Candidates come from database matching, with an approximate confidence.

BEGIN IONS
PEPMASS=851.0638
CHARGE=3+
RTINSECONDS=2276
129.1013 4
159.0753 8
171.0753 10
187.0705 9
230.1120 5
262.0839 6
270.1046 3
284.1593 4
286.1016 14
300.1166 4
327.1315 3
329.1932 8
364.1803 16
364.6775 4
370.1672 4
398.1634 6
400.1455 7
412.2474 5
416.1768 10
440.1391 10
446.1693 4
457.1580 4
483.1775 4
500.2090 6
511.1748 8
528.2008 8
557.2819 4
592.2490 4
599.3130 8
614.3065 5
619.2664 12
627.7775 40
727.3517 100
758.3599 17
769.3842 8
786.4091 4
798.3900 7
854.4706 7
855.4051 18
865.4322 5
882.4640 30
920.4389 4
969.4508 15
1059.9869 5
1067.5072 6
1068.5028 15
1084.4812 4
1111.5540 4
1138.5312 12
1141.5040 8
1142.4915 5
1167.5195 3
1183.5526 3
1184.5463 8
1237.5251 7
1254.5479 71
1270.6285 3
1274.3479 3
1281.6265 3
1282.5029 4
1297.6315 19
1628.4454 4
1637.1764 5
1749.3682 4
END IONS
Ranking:
#1 GETGAP(+15.99)GLKGENGLP(+15.99)GDNGAP(+15.99)GPMGPR - 0.65
Precursor neutral mass: 2550.170 Da
Peak identities: 727.3517 -> y(7); 1254.5479 -> y(13); 627.7775 -> y(13)²⁺; 1297.6315 -> b(14); 855.4051 -> y(9); 364.1803 -> y(7)²⁺; 969.4508 -> y(10); 1068.5028 -> y(22)²⁺; 286.1016 -> int. P(+15.99)GD; 619.2664 -> y(13)-NH3²⁺; 416.1768 -> b(5); 171.0753 -> int. P(+15.99)G; 187.0705 -> b(2); 528.2008 -> int. P(+15.99)GDNGA; 159.0753 -> a(2); 1184.5463 -> b(13); 329.1932 -> y(3); 1141.5040 -> y(12); 1237.5251 -> y(13)-NH3; 400.1455 -> int. P(+15.99)GDN; 798.3900 -> y(8); 398.1634 -> b(5)-H2O; 614.3065 -> y(6); 230.1120 -> int. TGA; 1059.9869 -> y(22)-NH3²⁺; 1084.4812 -> y(11); 284.1593 -> int. P(+15.99)GL; 557.2819 -> y(5); 327.1315 -> b(4)-H2O; 1167.5195 -> b(13)-NH3; 270.1046 -> b(3)-H2O

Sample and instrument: Peptides were produced with trypsin as the protease. MS instrument: LTQ Orbitrap Velos.